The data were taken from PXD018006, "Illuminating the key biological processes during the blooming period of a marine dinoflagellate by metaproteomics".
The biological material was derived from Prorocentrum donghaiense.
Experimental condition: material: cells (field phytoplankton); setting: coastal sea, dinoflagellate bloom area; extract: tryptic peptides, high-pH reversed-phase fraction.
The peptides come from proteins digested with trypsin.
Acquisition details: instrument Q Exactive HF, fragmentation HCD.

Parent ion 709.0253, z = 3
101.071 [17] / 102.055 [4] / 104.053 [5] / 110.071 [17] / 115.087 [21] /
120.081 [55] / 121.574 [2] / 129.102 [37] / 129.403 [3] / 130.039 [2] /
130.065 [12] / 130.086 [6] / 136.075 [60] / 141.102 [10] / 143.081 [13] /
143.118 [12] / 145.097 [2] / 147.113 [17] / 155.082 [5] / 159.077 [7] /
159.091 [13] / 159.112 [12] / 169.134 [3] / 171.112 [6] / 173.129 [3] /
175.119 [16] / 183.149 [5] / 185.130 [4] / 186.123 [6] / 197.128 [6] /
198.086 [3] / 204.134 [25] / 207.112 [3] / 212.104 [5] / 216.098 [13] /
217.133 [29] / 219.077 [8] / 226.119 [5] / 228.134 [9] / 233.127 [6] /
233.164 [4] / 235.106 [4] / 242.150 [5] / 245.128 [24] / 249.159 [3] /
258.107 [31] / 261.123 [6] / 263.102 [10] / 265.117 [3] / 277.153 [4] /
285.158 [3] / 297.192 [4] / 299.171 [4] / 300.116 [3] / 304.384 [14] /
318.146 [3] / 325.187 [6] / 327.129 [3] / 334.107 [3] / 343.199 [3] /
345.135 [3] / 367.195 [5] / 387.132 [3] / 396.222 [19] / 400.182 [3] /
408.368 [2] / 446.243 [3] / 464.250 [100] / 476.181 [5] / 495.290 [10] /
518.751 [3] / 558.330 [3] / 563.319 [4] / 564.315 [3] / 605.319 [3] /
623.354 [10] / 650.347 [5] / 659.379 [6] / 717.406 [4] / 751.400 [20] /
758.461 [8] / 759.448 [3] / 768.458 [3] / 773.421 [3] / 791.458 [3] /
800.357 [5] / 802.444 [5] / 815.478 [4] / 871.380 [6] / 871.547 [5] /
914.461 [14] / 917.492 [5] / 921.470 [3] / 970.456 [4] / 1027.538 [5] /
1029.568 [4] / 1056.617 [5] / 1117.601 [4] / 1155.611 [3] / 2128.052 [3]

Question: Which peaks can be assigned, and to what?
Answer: 101.071 Q immonium; 104.053 M immonium; 115.087 a2; 129.102 y1-18; 130.086 y1-17; 136.075 Y immonium; 143.081 b2; 147.113 y1; 186.123 y2-18; 204.134 y2; 212.104 int PGG; 228.134 int GGL; 242.150 int GLA; 258.107 b3; 299.171 int AVQ; 318.146 int PYG; 325.187 int PGGL; 334.107 int DMS; 367.195 y3; 396.222 int PGGLA; 464.250 y4; 476.181 b5; 495.290 int PGGLAV; 563.319 y5; 650.347 y6; 751.400 y7; 800.357 b9; 914.461 y8; 970.456 b11; 1027.538 y9; 1155.611 y10

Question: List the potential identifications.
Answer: AADMSPGGLAVQLYTSVPYGK [near certain]